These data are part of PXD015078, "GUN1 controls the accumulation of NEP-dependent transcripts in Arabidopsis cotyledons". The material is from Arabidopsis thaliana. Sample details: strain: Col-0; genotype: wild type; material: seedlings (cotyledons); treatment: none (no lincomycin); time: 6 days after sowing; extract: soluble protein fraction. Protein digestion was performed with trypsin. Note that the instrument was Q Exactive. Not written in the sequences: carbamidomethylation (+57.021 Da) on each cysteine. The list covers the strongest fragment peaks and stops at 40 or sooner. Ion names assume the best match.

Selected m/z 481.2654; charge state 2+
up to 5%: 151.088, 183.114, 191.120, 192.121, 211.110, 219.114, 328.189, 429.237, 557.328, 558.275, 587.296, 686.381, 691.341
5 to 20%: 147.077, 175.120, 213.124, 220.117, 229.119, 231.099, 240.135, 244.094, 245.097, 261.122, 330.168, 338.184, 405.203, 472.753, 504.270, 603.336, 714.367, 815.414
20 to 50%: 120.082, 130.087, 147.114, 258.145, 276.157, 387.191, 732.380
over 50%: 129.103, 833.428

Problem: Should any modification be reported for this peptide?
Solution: No, none.

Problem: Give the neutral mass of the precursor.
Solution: A neutral mass of 960.516 Da follows from (m/z − 1.00728) × 2.

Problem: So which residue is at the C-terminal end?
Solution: The residue is lysine (K).

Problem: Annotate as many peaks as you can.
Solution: 129.103 (y1-H2O), 130.087 (y1-NH3), 147.114 (y1), 211.110 (EV-H2O internal), 213.124 (b2-NH3), 229.119 (EV internal), 231.099 (TE internal), 258.145 (y2-H2O), 276.157 (y2), 328.189 (EVV internal), 330.168 (TEV internal), 387.191 (y3-H2O), 405.203 (y3), 429.237 (TEVV internal), 472.753 (precursor-NH3++), 504.270 (y4), 557.328 (b5), 603.336 (y5), 686.381 (b6), 714.367 (y6-H2O), 732.380 (y6), 815.414 (b7), 833.428 (y7)

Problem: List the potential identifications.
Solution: KTEVVEEK
Reliability: very high
Lower-ranked matches: none found

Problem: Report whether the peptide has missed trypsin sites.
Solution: Yes, 1; the enzyme did not cut after K1.

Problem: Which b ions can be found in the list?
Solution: b5, b6 and b7.

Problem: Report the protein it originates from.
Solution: Cytosolic calcium-binding protein 2 (CCaP2, O65370), residues 114 to 121.